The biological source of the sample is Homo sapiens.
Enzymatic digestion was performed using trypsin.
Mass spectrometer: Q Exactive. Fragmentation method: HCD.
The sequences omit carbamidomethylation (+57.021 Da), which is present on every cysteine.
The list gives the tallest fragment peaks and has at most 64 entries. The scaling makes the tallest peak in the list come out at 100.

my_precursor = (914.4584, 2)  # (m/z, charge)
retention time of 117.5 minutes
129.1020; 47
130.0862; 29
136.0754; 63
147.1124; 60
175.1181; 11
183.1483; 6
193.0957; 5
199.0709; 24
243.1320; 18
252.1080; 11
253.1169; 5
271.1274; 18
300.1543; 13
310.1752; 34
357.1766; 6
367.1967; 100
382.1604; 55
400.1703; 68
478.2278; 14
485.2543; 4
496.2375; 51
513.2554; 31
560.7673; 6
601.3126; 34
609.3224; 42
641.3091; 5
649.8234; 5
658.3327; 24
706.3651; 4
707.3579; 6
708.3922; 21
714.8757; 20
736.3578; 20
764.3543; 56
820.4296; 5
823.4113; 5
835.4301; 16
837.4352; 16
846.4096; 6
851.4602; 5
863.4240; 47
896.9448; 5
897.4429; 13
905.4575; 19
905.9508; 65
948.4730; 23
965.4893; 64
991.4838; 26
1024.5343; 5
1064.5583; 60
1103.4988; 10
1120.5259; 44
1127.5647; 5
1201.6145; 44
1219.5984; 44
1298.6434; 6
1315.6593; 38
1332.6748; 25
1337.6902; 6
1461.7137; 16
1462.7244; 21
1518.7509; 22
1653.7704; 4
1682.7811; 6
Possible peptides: none found
Observed mass: 1826.902 Da